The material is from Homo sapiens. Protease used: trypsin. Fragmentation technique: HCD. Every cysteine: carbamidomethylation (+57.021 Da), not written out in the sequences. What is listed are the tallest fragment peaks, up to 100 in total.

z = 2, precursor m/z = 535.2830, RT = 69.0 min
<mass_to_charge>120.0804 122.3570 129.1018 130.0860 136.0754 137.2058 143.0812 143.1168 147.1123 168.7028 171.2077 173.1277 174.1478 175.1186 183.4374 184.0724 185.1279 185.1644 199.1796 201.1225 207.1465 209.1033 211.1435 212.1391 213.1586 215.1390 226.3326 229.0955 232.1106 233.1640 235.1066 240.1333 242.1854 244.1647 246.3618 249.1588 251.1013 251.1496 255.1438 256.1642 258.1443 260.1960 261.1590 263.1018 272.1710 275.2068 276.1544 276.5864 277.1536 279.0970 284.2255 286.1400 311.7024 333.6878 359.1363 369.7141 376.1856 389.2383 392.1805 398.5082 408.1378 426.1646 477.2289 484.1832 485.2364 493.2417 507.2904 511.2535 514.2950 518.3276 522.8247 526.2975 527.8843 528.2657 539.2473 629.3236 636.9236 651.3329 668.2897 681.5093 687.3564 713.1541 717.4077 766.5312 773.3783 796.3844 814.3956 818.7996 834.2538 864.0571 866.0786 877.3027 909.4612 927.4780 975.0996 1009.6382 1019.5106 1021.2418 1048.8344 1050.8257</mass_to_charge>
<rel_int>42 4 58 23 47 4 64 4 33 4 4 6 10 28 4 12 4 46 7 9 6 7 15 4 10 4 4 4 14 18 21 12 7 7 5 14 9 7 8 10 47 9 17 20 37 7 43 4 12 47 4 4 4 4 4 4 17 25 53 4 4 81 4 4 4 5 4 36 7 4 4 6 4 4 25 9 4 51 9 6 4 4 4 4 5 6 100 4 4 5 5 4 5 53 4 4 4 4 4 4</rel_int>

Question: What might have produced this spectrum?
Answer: [Carbamyl]-VIYDFIEK
Estimated confidence: almost certain, 99%

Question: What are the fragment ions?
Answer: 147.1123 [y1] | 276.1544 [y2] | 389.2383 [y3] | 651.3329 [y5] | 814.3956 [y6] | 927.4780 [y7] | 143.0812 [b1] | 256.1642 [b2] | 129.1018 [y1-H2O] | 130.0860 [y1-NH3] | 258.1443 [y2-H2O] | 796.3844 [y6-H2O] | 909.4612 [y7-H2O] | 376.1856 [internal DFI] | 392.1805 [internal IYD] | 426.1646 [internal YDF] | 539.2473 [internal IYDF] | 120.0804 [F immonium] | 136.0754 [Y immonium]